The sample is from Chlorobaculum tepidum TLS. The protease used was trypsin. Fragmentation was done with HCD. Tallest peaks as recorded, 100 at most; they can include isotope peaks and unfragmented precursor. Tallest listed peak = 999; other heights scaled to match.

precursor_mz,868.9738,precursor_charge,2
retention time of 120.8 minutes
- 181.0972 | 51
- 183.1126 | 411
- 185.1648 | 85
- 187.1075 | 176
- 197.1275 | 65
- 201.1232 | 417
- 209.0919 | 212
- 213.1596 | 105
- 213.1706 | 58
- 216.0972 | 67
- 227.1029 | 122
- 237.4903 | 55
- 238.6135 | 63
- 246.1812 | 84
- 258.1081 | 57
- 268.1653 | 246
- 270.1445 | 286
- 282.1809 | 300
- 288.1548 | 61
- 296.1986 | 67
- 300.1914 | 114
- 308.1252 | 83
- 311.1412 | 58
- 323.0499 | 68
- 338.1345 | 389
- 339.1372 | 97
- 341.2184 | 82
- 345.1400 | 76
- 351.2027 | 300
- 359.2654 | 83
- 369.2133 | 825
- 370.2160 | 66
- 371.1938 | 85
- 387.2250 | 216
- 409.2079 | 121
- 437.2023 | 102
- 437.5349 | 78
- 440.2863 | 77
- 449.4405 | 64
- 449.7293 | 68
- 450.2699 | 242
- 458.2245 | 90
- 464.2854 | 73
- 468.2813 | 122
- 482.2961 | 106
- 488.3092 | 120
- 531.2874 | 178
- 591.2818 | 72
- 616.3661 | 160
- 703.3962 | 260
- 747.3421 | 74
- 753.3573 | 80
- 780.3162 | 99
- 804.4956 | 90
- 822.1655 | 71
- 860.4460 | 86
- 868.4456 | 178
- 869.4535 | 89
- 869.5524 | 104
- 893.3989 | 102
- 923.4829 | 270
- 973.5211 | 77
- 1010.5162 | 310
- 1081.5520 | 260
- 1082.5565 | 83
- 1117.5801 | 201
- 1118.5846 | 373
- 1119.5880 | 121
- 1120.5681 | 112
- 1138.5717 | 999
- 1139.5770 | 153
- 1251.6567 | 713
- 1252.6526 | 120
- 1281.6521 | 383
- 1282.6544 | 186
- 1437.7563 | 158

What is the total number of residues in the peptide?
Peptide length = 18 residues.

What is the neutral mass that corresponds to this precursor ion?
The expression (m/z − 1.00728) × 2 evaluates to 1735.933 Da.

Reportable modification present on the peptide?
No modifications to list.

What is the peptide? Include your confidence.
VTVSVIGASGYSGAELVK
Certainty: 0.99

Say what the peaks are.
246.1812,y2
359.2654,y3
488.3092,y4
616.3661,y6
703.3962,y7
923.4829,y9
1010.5162,y10
1081.5520,y11
1138.5717,y12
1251.6567,y13
1437.7563,y15
201.1232,b2
300.1914,b3
387.2250,b4
1120.5681,y12-H2O
183.1126,b2-H2O
282.1809,b3-H2O
369.2133,b4-H2O
468.2813,b5-H2O
185.1648,internal VI-CO
187.1075,internal VS
213.1596,internal VI
216.0972,internal GAS
258.1081,internal GAE
270.1445,internal TVS-H2O
288.1548,internal TVS
308.1252,internal SGY
341.2184,internal VIGA
345.1400,internal SGAE
371.1938,internal GAEL
370.2160,b4-H2O iso1
1082.5565,y11 iso1
1139.5770,y12 iso1
1252.6526,y13 iso1

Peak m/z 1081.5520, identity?
It is y11 at m/z 1081.5520: the last 11 residues (ASGYSGAELVK), charge 1+.

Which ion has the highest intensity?
m/z 1138.5717 is assigned as y12, that is, the last 12 residues (GASGYSGAELVK), charge 1+.

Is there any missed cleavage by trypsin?
Missed cleavages: none.